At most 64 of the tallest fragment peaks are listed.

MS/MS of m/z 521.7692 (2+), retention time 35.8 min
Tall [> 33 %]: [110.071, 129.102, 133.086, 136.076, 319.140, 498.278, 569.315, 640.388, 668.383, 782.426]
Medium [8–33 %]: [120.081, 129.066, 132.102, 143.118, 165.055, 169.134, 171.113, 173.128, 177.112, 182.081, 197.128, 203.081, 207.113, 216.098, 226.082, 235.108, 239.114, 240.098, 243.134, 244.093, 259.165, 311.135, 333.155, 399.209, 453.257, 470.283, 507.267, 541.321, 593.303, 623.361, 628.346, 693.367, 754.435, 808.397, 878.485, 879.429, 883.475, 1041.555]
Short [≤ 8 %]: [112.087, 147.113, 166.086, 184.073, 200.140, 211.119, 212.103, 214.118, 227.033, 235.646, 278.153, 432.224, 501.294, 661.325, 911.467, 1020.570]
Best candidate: QQASPVIHY
Certainty: 0.99
Modified residues: none
Molecular formula: C47H71N13O14
Theoretical neutral mass: 1041.5243 Da
Backbone bonds with an ion: 4 of 8
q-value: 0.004
From protein: Nuclear factor of activated T-cells, cytoplasmic 2 (NFATC2, Q13469)
Measured neutral mass: 1041.524 Da
Ions assigned: 110.071 = immonium H | 136.076 = immonium Y | 182.081 = y1 | 239.114 = b2-H2O | 240.098 = b2-NH3 | 311.135 = b3-NH3 | 319.140 = y2 | 432.224 = y3 | 593.303 = b6-H2O | 628.346 = y5

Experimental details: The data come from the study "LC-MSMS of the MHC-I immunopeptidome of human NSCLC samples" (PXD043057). Species of origin: Homo sapiens. Recorded for this sample: material: lung tumor tissue; clinical group: non-small cell lung carcinoma; extract: MHC class I immunoprecipitation (W6/32), eluted peptides. Note that the peptides were measured with no protease digestion. The measurements were made on orbitrap.